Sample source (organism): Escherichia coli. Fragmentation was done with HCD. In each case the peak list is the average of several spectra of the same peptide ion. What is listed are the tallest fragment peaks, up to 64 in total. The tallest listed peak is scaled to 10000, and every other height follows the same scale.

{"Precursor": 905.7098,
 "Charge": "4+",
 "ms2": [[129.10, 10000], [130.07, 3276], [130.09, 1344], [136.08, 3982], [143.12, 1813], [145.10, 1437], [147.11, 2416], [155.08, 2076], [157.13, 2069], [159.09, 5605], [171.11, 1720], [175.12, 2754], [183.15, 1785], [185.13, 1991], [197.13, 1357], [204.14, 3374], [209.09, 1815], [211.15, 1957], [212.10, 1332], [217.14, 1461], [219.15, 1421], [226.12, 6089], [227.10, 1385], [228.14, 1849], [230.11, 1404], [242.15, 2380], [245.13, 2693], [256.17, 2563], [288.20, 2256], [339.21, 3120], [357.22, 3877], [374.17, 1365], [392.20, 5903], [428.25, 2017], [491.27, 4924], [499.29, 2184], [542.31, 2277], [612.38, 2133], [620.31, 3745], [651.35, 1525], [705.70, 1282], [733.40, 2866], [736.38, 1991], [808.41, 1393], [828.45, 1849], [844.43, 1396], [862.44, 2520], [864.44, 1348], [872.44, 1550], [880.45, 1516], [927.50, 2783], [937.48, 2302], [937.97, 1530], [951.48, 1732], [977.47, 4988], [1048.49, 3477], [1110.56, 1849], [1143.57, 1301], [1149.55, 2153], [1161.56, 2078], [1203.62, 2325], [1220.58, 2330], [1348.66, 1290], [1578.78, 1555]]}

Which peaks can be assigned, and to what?
147.11 y1 +K, 204.14 y2 +G, 392.20 y4 +GM, 491.27 y5 +V, 620.31 y6 +E, 733.40 y7 +L, 862.44 y8 +E, 977.47 y9 +D, 1048.49 y10 +A, 1149.55 y11 +T, 1220.58 y12 +A, 1348.66 y13 +Q, 1110.56 y21(2+), 256.17 b2 +VR, 499.29 b4 +DK, 612.38 b5 +L, 357.22 b6(2+) +T, 736.38 b13(2+), 129.10 y1-H2O, 130.09 y1-NH3, 844.43 y8-H2O, 159.09 W immonium

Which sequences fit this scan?
VRDKLTAITDWTAENVHHAIQATADELEVGMGK (confident)

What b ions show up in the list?
b2, b4, b5, b6 and b13.

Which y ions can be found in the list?
y1, y2, y4, y5, y6, y7, y8, y9, y10, y11, y12, y13 and y21.